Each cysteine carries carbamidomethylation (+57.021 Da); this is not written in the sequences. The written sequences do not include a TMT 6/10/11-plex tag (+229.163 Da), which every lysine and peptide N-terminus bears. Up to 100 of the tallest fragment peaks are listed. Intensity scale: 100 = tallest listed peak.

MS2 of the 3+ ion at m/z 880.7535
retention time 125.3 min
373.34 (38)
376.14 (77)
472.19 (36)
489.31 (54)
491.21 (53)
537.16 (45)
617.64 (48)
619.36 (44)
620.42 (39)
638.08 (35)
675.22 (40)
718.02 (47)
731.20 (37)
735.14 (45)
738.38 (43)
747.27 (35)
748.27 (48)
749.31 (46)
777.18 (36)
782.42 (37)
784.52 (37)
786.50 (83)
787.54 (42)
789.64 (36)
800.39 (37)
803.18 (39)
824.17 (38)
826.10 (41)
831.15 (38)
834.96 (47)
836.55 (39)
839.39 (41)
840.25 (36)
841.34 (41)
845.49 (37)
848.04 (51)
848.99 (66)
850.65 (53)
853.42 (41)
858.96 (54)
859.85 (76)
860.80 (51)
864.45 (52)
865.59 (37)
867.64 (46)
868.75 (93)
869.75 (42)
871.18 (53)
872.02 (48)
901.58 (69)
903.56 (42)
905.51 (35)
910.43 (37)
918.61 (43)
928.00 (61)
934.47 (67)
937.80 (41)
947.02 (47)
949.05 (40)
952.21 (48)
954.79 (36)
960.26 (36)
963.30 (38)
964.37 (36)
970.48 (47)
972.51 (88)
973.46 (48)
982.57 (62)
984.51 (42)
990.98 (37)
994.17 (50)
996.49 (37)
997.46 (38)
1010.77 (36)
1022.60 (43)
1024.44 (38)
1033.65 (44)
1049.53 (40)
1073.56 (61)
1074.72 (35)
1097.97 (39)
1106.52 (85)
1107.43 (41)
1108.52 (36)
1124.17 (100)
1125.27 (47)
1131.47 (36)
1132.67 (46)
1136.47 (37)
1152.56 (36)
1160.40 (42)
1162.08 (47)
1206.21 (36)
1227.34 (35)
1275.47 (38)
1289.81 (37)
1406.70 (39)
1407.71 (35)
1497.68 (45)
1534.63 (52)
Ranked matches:
#1 DNLTLWTSDMQGDGEEQN(deam)K, strong, 95%
Intensity explained: 25%; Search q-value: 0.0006; Protein match: 14-3-3 protein epsilon (YWHAE, P62258); Organism: Homo sapiens; Measured neutral mass: 2639.239 Da; Stretches of unproven order: D1-T4, S8-M10, G14-E15
Fragment assignments: 376.14 y1+, 491.21 y2+, 619.36 y3+, 748.27 y4+, 784.52 y12++, 786.50 b5+, 787.54 b5+ 13C, 834.96 y13++, 928.00 y14++, 934.47 y6+, 947.02 b15++, 972.51 b6+, 973.46 b6+ 13C, 984.51 y15++, 1049.53 y7+, 1073.56 b7+, 1074.72 b7+ 13C, 1106.52 y8+, 1107.43 y8+ 13C, 1406.70 b10+, 1407.71 b10+ 13C, 1534.63 b11+

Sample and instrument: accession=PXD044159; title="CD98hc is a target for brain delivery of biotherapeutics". Sample source (organism): Homo sapiens. The digest was prepared with trypsin. Fragment spectra were generated by CID and measured on Orbitrap Fusion. Fragments were measured at unit resolution, so match them within 0.5 m/z.